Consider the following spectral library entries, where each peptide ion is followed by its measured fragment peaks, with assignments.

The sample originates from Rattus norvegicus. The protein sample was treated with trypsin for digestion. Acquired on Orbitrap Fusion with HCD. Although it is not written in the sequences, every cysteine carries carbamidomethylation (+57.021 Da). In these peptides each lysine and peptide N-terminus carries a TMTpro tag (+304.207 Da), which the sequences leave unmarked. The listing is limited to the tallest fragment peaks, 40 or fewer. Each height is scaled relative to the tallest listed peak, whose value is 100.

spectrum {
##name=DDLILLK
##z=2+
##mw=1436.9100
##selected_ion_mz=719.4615
#Ion m/z | abundance | Ion
120.08 | 4.0 | 
173.50 | 9.6 | 
173.50 | 4.4 | 
175.12 | 4.6 | 
230.17 | 34.5 | 
232.18 | 8.5 | 
233.18 | 15.6 | 
305.21 | 21.1 | tag ion
342.20 | 6.2 | int. DLI
388.29 | 10.5 | 
418.30 | 11.3 | 
419.26 | 8.0 | 
420.24 | 33.0 | b(1)
451.32 | 95.9 | y(1)
535.27 | 96.9 | b(2)
548.37 | 11.8 | 
564.40 | 61.8 | y(2)
581.80 | 5.1 | 
616.82 | 4.2 | 
620.36 | 9.6 | a(3)
631.34 | 8.5 | 
648.35 | 81.7 | b(3)
677.49 | 65.6 | y(3)
705.35 | 4.9 | 
733.44 | 18.3 | a(4)
761.44 | 100.0 | b(4)
790.57 | 18.7 | y(4)
874.52 | 74.6 | b(5)
903.66 | 15.0 | y(5)
987.60 | 28.2 | b(6)
1018.68 | 10.2 | y(6)
1117.57 | 5.3 | 
1133.71 | 4.9 | 
1208.75 | 5.5 | 
1264.78 | 4.3 | 
1276.78 | 17.5 | 
1277.78 | 34.7 | 
1280.79 | 20.4 | 
1281.79 | 22.2 | 
1282.80 | 25.3 | 
}
Confidence: very strong

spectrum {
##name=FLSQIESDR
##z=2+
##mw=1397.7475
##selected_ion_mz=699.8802
#Ion m/z | abundance | Ion
158.09 | 12.3 | y(1)-NH3
173.50 | 13.4 | 
175.12 | 100.0 | y(1)
230.17 | 14.8 | 
273.12 | 8.9 | y(2)-NH3
305.21 | 15.6 | tag ion
325.19 | 8.1 | 
329.18 | 8.3 | int. LSQ
354.21 | 9.9 | 
360.15 | 9.9 | y(3)-NH3
363.22 | 8.3 | 
377.18 | 38.6 | y(3)
424.29 | 11.9 | a(1)
442.27 | 23.5 | 
451.32 | 10.9 | 
452.28 | 37.9 | b(1)
506.22 | 9.0 | y(4)
525.31 | 14.7 | 
541.34 | 34.6 | 
565.37 | 21.1 | b(2)
579.38 | 10.8 | 
619.30 | 7.1 | y(5)
634.39 | 8.1 | b(3)-H2O
652.40 | 14.1 | b(3)
725.43 | 8.9 | 
762.45 | 8.0 | b(4)-H2O
780.46 | 32.2 | b(4)
834.39 | 18.8 | y(7)
893.54 | 8.1 | b(5)
947.48 | 13.9 | y(8)
1022.58 | 8.4 | b(6)
1094.55 | 7.8 | 
1169.59 | 10.4 | 
1220.60 | 11.5 | 
1225.62 | 7.9 | 
1226.61 | 11.5 | 
1237.62 | 27.5 | 
1238.62 | 75.5 | 
1241.63 | 56.2 | 
1243.64 | 70.3 | 
}
Confidence: very strong

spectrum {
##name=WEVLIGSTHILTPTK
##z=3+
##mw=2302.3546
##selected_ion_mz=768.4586
#Ion m/z | abundance | Ion
211.12 | 8.2 | int. TH-CO
223.16 | 10.7 | int. HI-CO
230.17 | 11.3 | 
233.18 | 4.4 | 
239.11 | 5.3 | int. TH
251.15 | 8.1 | int. HI
305.21 | 9.2 | tag ion
346.22 | 4.9 | 
360.21 | 4.8 | 
416.75 | 18.4 | 
451.32 | 29.6 | y(1)
463.30 | 4.3 | a(1)
473.29 | 10.6 | 
491.29 | 10.2 | b(1)
496.25 | 4.5 | 
501.80 | 6.0 | 
552.37 | 10.6 | y(2)
620.34 | 22.6 | b(2)
632.86 | 4.8 | 
649.42 | 100.0 | y(3)
650.37 | 14.3 | 
650.87 | 16.0 | 
655.36 | 19.6 | b(9)-H2O++
664.37 | 21.3 | b(9)++
706.44 | 6.5 | 
706.91 | 4.7 | 
707.42 | 7.8 | 
719.40 | 42.9 | b(3)
750.47 | 35.4 | y(4)
777.96 | 5.0 | 
832.49 | 54.2 | b(4)
863.55 | 22.8 | y(5)
945.57 | 21.3 | b(5)
976.63 | 5.9 | y(6)
1002.59 | 12.5 | b(6)
1071.61 | 8.8 | b(7)-H2O
1089.62 | 10.5 | b(7)
1154.65 | 5.4 | 
1172.66 | 24.4 | b(8)-H2O
1190.67 | 10.8 | b(8)
}
Confidence: very strong

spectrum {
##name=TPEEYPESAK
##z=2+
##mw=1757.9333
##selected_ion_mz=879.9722
#Ion m/z | abundance | Ion
199.11 | 4.4 | int. PE-CO
227.10 | 10.9 | int. PE
230.17 | 20.6 | 
232.18 | 4.2 | 
233.18 | 7.3 | 
248.19 | 3.4 | 
305.21 | 21.1 | tag ion
356.14 | 18.2 | int. PEE
362.24 | 22.2 | 
362.27 | 6.3 | 
378.27 | 24.4 | a(1)
388.25 | 6.7 | 
388.29 | 4.5 | 
406.26 | 100.0 | b(1)
451.32 | 29.7 | y(1)
491.21 | 4.6 | 
519.21 | 8.6 | int. PEEY
522.36 | 14.4 | y(2)
604.36 | 3.7 | a(3)
606.32 | 3.3 | 
609.39 | 28.1 | y(3)
632.36 | 14.7 | b(3)
680.37 | 4.7 | 
733.40 | 9.1 | a(4)
738.43 | 4.7 | y(4)
761.40 | 32.2 | b(4)
817.47 | 3.5 | y(5)-H2O
835.48 | 80.6 | y(5)
870.97 | 5.0 | prec-H2O++
896.47 | 11.2 | a(5)
924.46 | 26.7 | b(5)
998.55 | 16.9 | y(6)
1127.59 | 6.2 | y(7)
1150.56 | 3.6 | b(7)
1353.68 | 30.5 | y(9)
1597.80 | 4.0 | 
1598.80 | 9.2 | 
1601.81 | 4.6 | 
1602.82 | 6.2 | 
1603.82 | 9.8 | 
}
Confidence: very strong

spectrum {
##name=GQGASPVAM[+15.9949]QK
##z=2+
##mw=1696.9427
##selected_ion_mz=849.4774
#Ion m/z | abundance | Ion
173.50 | 20.6 | 
230.17 | 24.7 | 
232.18 | 9.0 | 
233.18 | 10.5 | 
305.21 | 17.6 | tag ion
348.26 | 9.6 | 
362.24 | 15.3 | b(1)
388.29 | 10.3 | 
451.32 | 28.7 | y(1)
462.30 | 7.6 | a(2)
490.29 | 22.0 | b(2)
547.32 | 14.8 | b(3)
564.33 | 14.2 | 
579.38 | 18.8 | y(2)
590.36 | 10.7 | a(4)
618.35 | 33.3 | b(4)
635.37 | 19.5 | 
662.42 | 27.6 | y(3)-CH4SO
677.39 | 12.6 | a(5)
687.37 | 8.3 | b(5)-H2O
705.38 | 47.6 | b(5)
726.41 | 7.0 | y(3)
733.45 | 21.3 | y(4)-CH4SO
774.95 | 11.9 | 
797.45 | 8.5 | y(4)
808.97 | 7.8 | 
817.48 | 100.0 | prec-CH4SO++
873.51 | 15.6 | a(7)
901.51 | 26.9 | b(7)
929.57 | 29.1 | y(6)-CH4SO
972.54 | 19.6 | b(8)
993.57 | 9.0 | y(6)
1016.60 | 12.0 | y(7)-CH4SO
1183.64 | 6.7 | b(10)-CH4SO
1472.81 | 14.2 | 
1473.81 | 22.8 | 
1476.82 | 11.4 | 
1478.83 | 18.2 | 
1479.83 | 24.2 | 
1537.81 | 7.2 | 
}
Confidence: very strong